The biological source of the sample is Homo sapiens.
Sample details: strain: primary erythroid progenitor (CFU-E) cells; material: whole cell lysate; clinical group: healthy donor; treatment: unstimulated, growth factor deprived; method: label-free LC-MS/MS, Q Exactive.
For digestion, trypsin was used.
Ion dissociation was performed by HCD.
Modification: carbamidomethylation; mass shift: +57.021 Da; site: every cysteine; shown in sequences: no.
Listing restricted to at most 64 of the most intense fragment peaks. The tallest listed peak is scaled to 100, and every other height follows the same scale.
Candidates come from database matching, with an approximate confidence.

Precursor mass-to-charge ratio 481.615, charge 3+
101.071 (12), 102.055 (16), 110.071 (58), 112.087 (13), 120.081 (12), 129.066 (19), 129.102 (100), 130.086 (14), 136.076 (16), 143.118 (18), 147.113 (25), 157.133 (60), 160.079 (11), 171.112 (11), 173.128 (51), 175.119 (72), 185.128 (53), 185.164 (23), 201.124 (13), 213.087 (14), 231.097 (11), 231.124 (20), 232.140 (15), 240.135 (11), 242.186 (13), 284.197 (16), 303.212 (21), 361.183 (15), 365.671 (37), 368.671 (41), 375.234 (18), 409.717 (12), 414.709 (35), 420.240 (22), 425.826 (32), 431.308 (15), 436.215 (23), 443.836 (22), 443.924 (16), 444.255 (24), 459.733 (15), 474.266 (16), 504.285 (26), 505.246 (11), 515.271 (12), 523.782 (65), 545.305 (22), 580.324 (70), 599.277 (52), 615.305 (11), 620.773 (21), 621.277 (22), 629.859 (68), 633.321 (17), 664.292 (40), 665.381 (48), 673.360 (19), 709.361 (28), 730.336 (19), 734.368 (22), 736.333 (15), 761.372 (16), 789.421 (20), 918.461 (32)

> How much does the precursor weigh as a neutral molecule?
(m/z − 1.00728) × 3 = 1441.823 Da.

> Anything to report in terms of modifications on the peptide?
Negative.

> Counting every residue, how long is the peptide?
12 residues in total.

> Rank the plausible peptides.
LAVLKEENDKKR
Confidence: 99%
Other candidates: nothing close

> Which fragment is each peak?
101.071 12 ?
102.055 16 Imm-E
110.071 58 ?
112.087 13 Imm-R-NH3
120.081 12 ?
129.066 19 ?
129.102 100 ?
130.086 14 ?
136.076 16 ?
143.118 18 ?
147.113 25 ?
157.133 60 a(2)
160.079 11 ?
171.112 11 ?
173.128 51 ?
175.119 72 y(1)
185.128 53 b(2)
185.164 23 ?
201.124 13 ?
213.087 14 ?
231.097 11 ?
231.124 20 ?
232.140 15 ?
240.135 11 ?
242.186 13 ?
284.197 16 b(3)
303.212 21 y(2)
361.183 15 ?
365.671 37 ?
368.671 41 ?
375.234 18 ?
409.717 12 ?
414.709 35 ?
420.240 22 y(10)+++
425.826 32 ?
431.308 15 y(3)
436.215 23 ?
443.836 22 ?
443.924 16 y(11)+++
444.255 24 y(11)+++ M+1
459.733 15 y(7)++
474.266 16 ?
504.285 26 ?
505.246 11 ?
515.271 12 y(8)-NH3++
523.782 65 y(8)++
545.305 22 ?
580.324 70 y(9)++
599.277 52 ?
615.305 11 ?
620.773 21 ?
621.277 22 ?
629.859 68 y(10)++
633.321 17 ?
664.292 40 ?
665.381 48 y(11)++
673.360 19 ?
709.361 28 ?
730.336 19 ?
734.368 22 ?
736.333 15 ?
761.372 16 ?
789.421 20 y(6)
918.461 32 y(7)